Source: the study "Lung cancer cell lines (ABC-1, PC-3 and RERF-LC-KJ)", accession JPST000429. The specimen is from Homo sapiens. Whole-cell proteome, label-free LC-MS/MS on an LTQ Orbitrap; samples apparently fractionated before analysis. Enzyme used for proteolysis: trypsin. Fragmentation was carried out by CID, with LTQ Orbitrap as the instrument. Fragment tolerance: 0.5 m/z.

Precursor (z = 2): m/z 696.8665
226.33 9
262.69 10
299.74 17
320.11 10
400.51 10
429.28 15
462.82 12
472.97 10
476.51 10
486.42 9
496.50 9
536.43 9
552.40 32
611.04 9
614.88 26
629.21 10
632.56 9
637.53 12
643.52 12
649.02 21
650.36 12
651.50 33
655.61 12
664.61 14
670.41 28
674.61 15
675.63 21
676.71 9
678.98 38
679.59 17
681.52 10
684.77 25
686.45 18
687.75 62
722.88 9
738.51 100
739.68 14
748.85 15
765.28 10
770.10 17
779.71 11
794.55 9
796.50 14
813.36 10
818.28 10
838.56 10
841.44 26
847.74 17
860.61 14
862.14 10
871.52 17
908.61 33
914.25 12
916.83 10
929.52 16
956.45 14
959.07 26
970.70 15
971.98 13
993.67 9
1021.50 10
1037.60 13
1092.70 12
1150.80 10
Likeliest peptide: IELEGISVMVM[+15.9949]R, probability 0.55; IELEGISVM[+15.9949]VMR, probability 0.45
Positional isomers that this scan does not fully resolve.
Taxon: Homo sapiens
Observed mass: 1391.718 Da
Ions assigned under the best match:
m/z 552.40: y4
m/z 637.53: b6-H2O
m/z 651.50: y5
m/z 655.61: b6
m/z 687.75: p-H2O++
m/z 738.51: y6
m/z 739.68: y6 isotope
m/z 908.61: y8
m/z 1037.60: y9
m/z 1150.80: y10